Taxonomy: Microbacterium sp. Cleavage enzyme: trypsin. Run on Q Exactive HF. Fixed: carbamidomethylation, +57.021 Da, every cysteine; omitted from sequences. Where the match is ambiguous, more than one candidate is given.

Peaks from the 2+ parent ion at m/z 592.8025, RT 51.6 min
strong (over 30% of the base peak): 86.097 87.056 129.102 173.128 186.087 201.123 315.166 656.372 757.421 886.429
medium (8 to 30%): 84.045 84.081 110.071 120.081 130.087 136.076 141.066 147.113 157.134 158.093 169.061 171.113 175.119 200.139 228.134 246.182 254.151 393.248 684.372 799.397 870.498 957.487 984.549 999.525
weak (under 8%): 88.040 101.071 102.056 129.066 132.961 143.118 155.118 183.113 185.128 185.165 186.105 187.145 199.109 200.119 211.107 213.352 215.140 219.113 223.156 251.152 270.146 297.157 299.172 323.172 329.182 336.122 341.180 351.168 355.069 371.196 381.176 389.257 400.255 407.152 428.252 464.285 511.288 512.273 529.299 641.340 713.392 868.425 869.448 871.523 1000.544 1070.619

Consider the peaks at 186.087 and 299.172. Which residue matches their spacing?
The distance between the peaks is 113.085, which fits the residue mass of leucine or isoleucine (L/I), 113.084.

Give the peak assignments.
147.11 = y1 +K, 246.18 = y2 +V, 393.25 = y3 +F, 464.29 = y4 +A, 684.37 = y6 +GY, 799.40 = y7 +D, 886.43 = y8 +S, 999.53 = y9 +L, 186.09 = b2 +AN, 299.17 = b3 +L, 129.10 = y1-H2O, 130.09 = y1-NH3, 868.43 = y8-H2O, 169.06 = b2-NH3, 158.09 = a2, 297.16 = internal NLS-H2O, 315.17 = internal NLS, 84.08 = imm(K-NH3), 86.10 = imm(L/I), 87.06 = imm(N), 88.04 = imm(D), 120.08 = imm(F), 136.08 = imm(Y)

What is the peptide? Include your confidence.
* ANLSDGYAFVK [0.99]

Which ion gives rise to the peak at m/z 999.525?
m/z 999.525 = y9; the last 9 residues (LSDGYAFVK), charge 1+.

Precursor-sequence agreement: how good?
Error +2.6 ppm vs. calculated m/z 592.8009.

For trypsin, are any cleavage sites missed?
There are none.

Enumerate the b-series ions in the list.
b2 and b3.